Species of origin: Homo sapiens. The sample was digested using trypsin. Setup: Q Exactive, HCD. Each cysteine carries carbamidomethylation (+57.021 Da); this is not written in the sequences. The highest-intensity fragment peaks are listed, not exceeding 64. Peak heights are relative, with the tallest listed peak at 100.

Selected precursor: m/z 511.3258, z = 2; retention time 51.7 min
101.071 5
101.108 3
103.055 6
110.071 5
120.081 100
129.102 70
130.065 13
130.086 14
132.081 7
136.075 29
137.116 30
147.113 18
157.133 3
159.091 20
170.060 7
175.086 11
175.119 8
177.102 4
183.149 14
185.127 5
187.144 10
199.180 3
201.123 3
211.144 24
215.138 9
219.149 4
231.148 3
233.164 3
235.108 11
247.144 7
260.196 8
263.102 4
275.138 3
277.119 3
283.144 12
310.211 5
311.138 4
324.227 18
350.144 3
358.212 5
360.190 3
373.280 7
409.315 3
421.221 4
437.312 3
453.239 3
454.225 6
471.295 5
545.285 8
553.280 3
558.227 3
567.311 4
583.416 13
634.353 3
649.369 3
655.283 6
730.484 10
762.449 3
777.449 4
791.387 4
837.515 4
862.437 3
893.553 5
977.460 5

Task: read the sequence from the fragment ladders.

The precursor is at m/z 511.3258, its charge is 2+, and its neutral mass is 1020.637 Da.

The y ladder begins at 19.018 (water plus a proton) and is read from the C-terminus:
y1 147.113: +128.095 = K
y2 260.196: +113.083 = L/I
y3 373.280: +113.084 = L/I
y5 583.416: +210.136 = a gap that may be L/I + P (this step gives no order)
y6 730.484: +147.068 = F
y7 893.553: +163.069 = Y
Difference between MH+ and the last y ion: 128.09 = K

b series, read from the N-terminus, beginning at a proton (1.007):
b ion 649.369: +648.362 = a gap that this step does not resolve
b ion 762.449: +113.080 = L/I
Last b ion to whole peptide (MH+, less water): 241.18 = a gap that may be K + L/I (this step gives no order)

From these steps alone: KYF<210.136>LLK. L is written for L/I.

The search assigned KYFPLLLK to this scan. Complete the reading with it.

Gap 210.136 -> PL (210.137)
Calculated mass 1020.637 Da; observed 1020.637 Da.

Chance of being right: 99%
Annotation: 101.108 -> a1, 120.081 -> imm(F), 129.102 -> y1-H2O, 130.086 -> y1-NH3, 136.075 -> imm(Y), 147.113 -> y1, 260.196 -> y2, 275.138 -> b2-NH3, 324.227 -> internal-PLL, 358.212 -> internal-FPL, 373.280 -> y3, 421.221 -> b3-H2O, 437.312 -> internal-PLLL, 471.295 -> internal-FPLL, 583.416 -> y5, 649.369 -> b5, 730.484 -> y6, 762.449 -> b6, 893.553 -> y7